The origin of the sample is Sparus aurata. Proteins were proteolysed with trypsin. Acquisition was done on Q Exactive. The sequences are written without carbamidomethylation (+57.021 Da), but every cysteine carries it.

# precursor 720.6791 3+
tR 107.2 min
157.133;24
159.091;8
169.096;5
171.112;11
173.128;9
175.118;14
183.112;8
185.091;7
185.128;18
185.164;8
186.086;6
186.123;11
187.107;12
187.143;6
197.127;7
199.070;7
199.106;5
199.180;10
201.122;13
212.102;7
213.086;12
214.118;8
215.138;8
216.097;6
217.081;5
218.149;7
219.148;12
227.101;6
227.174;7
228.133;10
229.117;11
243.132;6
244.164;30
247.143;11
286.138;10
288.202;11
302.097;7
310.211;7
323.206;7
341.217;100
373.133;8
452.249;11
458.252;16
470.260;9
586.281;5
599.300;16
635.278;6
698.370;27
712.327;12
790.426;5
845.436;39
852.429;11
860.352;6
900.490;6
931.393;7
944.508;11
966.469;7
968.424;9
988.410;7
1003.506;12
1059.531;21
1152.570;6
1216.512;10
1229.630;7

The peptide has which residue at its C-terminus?
Lysine, written K.

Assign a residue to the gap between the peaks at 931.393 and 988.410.
The difference is 57.017, which corresponds to glycine (G), residue mass 57.021.

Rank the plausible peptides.
ALESGQCGGAGLDVFVEEPPK
Match probability: 0.99

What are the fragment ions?
157.133 a(2)+, 171.112 y(3)++, 185.128 b(2)+, 186.086 internal GQ, 199.070 internal ES-H2O, 199.106 internal EP-CO, 201.122 internal LD-CO, 215.138 internal LE-CO, 217.081 internal ES, 219.148 internal VF-CO, 227.101 internal EP, 229.117 internal LD, 243.132 internal LE, 244.164 y(2)+, 247.143 internal VF, 286.138 internal GLD, 323.206 y(3)-H2O+, 341.217 y(3)+, 452.249 y(4)-H2O+, 470.260 y(4)+, 586.281 b(6)+, 599.300 y(5)+, 698.370 y(6)+, 845.436 y(7)+, 860.352 b(9)+, 931.393 b(10)+, 944.508 y(8)+, 988.410 b(11)+, 1059.531 y(9)+, 1216.512 b(13)+, 1229.630 y(11)+